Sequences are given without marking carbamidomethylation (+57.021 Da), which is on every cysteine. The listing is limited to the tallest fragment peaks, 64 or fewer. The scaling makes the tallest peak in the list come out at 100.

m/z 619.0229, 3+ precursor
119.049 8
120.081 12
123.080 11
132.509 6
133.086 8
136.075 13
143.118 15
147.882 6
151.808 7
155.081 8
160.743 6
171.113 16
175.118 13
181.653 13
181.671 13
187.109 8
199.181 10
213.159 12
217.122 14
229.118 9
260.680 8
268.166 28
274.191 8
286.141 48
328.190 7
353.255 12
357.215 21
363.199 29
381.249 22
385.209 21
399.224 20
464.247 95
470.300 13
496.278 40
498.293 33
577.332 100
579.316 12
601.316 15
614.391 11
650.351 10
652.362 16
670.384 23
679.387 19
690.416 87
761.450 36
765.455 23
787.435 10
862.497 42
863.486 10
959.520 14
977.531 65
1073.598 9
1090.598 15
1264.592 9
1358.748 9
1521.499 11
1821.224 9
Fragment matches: 175.118 is y1; 363.199 is y3; 464.247 is y4; 577.332 is y5; 690.416 is y6; 761.450 is y7; 862.497 is y8; 977.531 is y9; 1090.598 is y10; 679.387 is y13^2; 171.113 is b2; 286.141 is b3; 385.209 is b4; 498.293 is b5; 652.362 is b7; 765.455 is b8; 959.520 is y9-18; 1073.598 is y10-17; 670.384 is y13-18^2; 143.118 is a2; 357.215 is a4; 470.300 is a5; 155.081 is int(PG); 213.159 is int(VL); 229.118 is int(ID); 268.166 is int(LPG); 328.190 is int(DVL); 381.249 is int(LPGL); 399.224 is int(ADVL); 496.278 is int(PGLID)
Proposed sequence: VADVLPGLIDTAILTSTR (confident)
Modified residues: none; Chemical formula: C82H143N21O27; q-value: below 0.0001; Precursor neutral mass: 1854.047 Da; Order not shown by the fragments: V1-A2, P6-G7, S16-T17

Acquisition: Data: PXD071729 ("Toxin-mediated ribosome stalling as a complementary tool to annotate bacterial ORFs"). The sample was obtained from Mycobacterium tuberculosis H37Rv. Enzyme used for proteolysis: trypsin. The instrument in this experiment was Orbitrap Eclipse.